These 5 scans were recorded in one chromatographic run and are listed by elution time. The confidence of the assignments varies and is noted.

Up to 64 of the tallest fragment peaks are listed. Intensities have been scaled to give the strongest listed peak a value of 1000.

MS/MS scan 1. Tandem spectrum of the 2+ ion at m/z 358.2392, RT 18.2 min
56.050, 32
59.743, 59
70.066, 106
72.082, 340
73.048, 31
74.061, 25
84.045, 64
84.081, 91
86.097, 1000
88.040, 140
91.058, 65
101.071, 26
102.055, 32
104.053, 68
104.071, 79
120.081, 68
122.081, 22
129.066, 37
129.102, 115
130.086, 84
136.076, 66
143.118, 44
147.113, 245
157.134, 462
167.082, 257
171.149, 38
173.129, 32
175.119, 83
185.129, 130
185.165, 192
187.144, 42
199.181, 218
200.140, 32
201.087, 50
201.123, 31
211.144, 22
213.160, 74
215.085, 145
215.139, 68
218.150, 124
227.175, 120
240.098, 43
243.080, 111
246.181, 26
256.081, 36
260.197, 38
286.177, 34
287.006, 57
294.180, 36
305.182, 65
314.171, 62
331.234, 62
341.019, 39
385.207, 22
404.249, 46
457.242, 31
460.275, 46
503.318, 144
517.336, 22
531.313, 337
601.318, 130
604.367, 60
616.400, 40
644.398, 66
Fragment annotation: 147.113 y1 +K | 218.150 y2 +A | 305.182 y3 +S | 404.249 y4 +V | 503.318 y5 +V | 616.400 y6 +L | 213.160 b2 +VL | 129.102 y1-18 | 130.086 y1-17 | 200.140 y2-18 | 201.123 y2-17 | 185.165 a2 | 286.177 int VVS | 72.082 immonium V | 84.081 immonium K-17 | 86.097 immonium L/I
Top hit: VLVVSAK [probable]
Backbone bonds with an ion: 6 of 6; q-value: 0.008; Order taken from the database: none

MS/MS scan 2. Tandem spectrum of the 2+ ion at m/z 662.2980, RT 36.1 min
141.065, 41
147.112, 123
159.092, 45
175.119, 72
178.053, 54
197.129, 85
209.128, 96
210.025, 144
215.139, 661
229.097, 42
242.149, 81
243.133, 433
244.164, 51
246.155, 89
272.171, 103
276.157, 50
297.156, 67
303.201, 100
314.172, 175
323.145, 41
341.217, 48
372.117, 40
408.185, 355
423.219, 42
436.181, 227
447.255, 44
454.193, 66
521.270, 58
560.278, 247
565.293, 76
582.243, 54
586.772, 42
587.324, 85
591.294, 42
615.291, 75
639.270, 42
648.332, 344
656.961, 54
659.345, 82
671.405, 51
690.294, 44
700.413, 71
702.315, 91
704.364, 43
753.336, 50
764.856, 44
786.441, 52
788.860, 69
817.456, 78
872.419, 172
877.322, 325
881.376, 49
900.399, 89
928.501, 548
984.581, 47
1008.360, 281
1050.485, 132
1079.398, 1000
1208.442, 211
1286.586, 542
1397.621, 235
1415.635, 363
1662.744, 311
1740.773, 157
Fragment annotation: none made
Top hit: none found

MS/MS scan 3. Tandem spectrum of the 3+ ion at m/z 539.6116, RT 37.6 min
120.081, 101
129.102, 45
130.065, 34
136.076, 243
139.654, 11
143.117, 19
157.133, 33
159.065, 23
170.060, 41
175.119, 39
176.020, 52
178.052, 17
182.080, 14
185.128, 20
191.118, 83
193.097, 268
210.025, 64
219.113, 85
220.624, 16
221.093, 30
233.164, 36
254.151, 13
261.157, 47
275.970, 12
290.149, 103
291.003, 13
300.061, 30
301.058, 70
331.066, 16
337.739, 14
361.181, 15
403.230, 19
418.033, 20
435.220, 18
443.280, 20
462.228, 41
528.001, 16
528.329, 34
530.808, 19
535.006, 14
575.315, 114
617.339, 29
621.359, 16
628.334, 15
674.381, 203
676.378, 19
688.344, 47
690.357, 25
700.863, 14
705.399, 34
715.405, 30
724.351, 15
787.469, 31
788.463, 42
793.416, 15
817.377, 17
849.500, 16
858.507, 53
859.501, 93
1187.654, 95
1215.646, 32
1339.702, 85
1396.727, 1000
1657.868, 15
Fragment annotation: none made
Top hit: none found

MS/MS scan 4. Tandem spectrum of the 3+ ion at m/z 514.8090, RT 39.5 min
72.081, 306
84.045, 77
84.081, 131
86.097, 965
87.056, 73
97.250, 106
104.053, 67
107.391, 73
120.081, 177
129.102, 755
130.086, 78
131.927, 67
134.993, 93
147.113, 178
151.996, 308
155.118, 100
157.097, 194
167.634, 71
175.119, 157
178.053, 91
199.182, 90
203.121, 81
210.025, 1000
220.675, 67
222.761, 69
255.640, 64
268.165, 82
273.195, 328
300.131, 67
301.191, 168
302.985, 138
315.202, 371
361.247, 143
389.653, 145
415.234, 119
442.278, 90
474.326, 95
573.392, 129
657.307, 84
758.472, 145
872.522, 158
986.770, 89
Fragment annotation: none made
Top hit: no peptide assigned

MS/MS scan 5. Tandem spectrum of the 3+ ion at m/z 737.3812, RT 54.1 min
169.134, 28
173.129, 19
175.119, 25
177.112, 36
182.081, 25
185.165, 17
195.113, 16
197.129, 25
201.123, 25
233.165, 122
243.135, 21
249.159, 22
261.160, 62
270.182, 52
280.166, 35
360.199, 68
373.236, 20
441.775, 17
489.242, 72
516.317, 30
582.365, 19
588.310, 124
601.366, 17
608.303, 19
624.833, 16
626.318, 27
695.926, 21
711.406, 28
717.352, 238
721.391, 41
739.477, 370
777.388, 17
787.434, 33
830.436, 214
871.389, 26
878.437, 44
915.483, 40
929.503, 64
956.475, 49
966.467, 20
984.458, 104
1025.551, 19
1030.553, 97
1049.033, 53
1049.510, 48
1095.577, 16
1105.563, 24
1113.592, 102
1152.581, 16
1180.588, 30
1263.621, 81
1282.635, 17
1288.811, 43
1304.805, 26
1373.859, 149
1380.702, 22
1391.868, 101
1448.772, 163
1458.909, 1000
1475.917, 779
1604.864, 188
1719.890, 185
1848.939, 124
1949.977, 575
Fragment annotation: none made
Top hit: not identified

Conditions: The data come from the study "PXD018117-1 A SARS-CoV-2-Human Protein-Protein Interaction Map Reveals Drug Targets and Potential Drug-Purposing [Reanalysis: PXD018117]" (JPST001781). Affinity-purification mass spectrometry was used to map physical interactions between 26 SARS-CoV-2 proteins, used as baits, and human host proteins in cultured human cells, to find druggable host factors. The digesting enzyme was trypsin. Analysis was carried out on Q Exactive Plus.